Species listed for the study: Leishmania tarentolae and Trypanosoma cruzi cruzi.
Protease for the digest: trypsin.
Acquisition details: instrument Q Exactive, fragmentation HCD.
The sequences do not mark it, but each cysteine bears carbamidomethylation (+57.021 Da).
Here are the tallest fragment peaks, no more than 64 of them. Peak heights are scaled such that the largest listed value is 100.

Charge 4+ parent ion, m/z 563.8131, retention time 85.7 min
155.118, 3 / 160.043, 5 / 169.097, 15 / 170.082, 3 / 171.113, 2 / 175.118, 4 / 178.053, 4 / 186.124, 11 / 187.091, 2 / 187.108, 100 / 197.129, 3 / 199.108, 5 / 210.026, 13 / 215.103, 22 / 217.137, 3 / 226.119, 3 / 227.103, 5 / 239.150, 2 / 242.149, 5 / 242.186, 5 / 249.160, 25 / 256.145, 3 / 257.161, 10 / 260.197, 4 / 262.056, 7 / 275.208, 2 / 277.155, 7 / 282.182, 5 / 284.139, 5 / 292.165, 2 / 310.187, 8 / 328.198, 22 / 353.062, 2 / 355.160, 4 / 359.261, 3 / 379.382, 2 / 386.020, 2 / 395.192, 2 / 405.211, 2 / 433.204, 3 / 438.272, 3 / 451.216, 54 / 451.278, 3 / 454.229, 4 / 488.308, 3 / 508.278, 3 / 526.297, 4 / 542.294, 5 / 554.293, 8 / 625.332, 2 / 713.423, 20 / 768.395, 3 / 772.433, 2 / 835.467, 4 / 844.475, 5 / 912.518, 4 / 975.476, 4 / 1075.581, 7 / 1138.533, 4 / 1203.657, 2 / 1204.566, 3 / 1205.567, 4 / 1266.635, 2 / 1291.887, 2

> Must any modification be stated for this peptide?
No modification to report.

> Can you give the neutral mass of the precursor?
It comes to 2251.223 Da, via (m/z − 1.00728) × 4.

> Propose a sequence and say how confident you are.
DVAGKAPEPAIKYAQPQEVLK (99%)

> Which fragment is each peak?
187.11 = a2 | 215.10 = b2 | 328.20 = internal AGKA | 713.42 = y6 | 257.16 = internal AGK | 1075.58 = y9 | 242.19 = y2-H2O | 542.29 = b6 | 282.18 = internal PAI | 260.20 = y2 | 912.52 = y8 | 454.23 = b5-NH3 | 355.16 = internal PQE | 508.28 = internal PEPAI | 359.26 = y3 | 768.40 = b8 | 488.31 = y4 | 395.19 = internal APEP

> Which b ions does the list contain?
b2, b6 and b8.

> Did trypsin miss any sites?
2 missed: after K5 and K12.

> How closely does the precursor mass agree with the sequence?
Error in ppm: +0.9 (calculated m/z 563.8126).